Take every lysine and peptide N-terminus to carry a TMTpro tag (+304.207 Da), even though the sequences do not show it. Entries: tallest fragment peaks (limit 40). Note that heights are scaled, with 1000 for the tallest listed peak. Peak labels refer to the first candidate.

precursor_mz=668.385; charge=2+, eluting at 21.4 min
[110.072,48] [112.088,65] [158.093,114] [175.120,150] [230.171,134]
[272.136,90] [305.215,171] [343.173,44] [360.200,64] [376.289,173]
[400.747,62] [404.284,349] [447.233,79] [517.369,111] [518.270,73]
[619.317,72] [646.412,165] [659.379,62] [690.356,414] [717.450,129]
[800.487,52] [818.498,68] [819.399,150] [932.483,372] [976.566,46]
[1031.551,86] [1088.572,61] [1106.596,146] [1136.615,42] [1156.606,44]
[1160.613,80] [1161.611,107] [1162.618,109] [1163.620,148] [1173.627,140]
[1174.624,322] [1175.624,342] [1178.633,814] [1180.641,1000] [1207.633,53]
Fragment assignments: 175.120 y1, 360.200 y4, 447.233 y5, 518.270 y6, 619.317 y7, 690.356 y8, 819.399 y9, 932.483 y10, 404.284 b1, 517.369 b2, 646.412 b3, 717.450 b4, 818.498 b5, 976.566 b7, 158.093 y1-NH3, 272.136 y3-NH3, 343.173 y4-NH3, 800.487 b5-H2O, 376.289 a1, 659.379 parent-H2O(2+), 112.088 immonium R-NH3, 305.215 cleaved tag
Candidate sequences:
1. VLEATASAGGR	confident, 99%
Modifications: only the fixed ones
Bonds covered: 8 of 10
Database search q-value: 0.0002
Organism: Mus musculus
Order not shown by the fragments: A8-G10

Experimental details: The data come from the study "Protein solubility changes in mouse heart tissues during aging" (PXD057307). The material is from Mus musculus. Enzyme: trypsin. MS instrument: Q Exactive HF | fragmentation: HCD.